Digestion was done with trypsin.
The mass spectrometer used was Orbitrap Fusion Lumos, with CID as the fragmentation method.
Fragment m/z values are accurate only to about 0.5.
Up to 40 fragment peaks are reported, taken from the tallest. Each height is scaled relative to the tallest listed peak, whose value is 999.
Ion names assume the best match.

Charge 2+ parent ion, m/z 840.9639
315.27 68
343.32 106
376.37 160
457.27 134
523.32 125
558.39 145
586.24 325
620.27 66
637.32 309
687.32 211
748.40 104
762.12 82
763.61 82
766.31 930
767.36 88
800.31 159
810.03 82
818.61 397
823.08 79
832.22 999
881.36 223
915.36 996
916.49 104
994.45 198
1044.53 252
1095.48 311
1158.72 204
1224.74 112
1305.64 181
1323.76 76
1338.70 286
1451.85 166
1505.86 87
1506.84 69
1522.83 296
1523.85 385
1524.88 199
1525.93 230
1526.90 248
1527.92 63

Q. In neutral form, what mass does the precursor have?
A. The calculation (m/z − 1.00728) × 2 returns 1679.913 Da.

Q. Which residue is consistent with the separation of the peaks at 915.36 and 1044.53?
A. The gap is 129.17, which matches glutamate (E), residue mass 129.04.

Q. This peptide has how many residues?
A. Its length is 10 residues.

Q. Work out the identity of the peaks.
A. 376.37 is y1, 523.32 is y2, 637.32 is y3, 766.31 is y4, 881.36 is y5, 994.45 is y6, 1095.48 is y7, 1224.74 is y8, 1338.70 is y9, 343.32 is b1, 457.27 is b2, 586.24 is b3, 687.32 is b4, 800.31 is b5, 915.36 is b6, 1044.53 is b7, 1305.64 is b9, 620.27 is y3-NH3, 748.40 is y4-H2O, 315.27 is a1, 558.39 is a3, 832.22 is precursor-H2O²⁺, 767.36 is y4 iso1, 916.49 is b6 iso1

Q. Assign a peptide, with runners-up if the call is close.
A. (+229.16)-LNETLDENFK(+229.16)
Probability: 0.99

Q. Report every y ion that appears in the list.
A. y1, y2, y3, y4, y5, y6, y7, y8 and y9.